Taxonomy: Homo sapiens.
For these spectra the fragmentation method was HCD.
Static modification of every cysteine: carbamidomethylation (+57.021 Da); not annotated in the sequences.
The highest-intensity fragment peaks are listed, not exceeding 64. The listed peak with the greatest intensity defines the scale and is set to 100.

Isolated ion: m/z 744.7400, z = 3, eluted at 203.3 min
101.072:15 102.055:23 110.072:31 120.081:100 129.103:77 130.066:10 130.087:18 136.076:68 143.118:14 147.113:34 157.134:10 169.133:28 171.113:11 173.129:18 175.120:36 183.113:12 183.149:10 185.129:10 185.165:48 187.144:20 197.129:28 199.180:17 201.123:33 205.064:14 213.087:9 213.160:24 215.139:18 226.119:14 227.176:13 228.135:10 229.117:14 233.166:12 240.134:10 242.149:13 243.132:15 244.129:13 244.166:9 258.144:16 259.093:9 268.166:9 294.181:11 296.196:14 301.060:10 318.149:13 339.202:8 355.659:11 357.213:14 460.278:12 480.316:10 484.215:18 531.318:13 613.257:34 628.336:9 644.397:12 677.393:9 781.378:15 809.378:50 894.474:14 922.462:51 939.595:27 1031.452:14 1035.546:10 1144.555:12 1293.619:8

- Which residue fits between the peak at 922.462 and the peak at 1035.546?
  Spacing 113.084 -> leucine or isoleucine (L/I), residue mass 113.084.

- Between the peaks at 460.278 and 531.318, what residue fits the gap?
  The spacing comes out at 71.040. That corresponds to alanine (A), residue mass 71.037.

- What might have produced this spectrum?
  {"RDPDEPVLLEEPVVLALAEK": 0.99}

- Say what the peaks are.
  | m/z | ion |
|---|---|
| 147.113 | y1 |
| 460.278 | y4 |
| 531.318 | y5 |
| 644.397 | y6 |
| 939.595 | y9 |
| 484.215 | b4 |
| 613.257 | b5 |
| 355.659 | b6^2 |
| 809.378 | b7 |
| 922.462 | b8 |
| 1035.546 | b9 |
| 129.103 | y1-18 |
| 130.087 | y1-17 |
| 258.144 | y2-18 |
| 130.066 | y2-17^2 |
| 781.378 | a7 |
| 296.196 | internal PVV |
| 480.316 | internal PVVLA |
| 102.055 | imm E |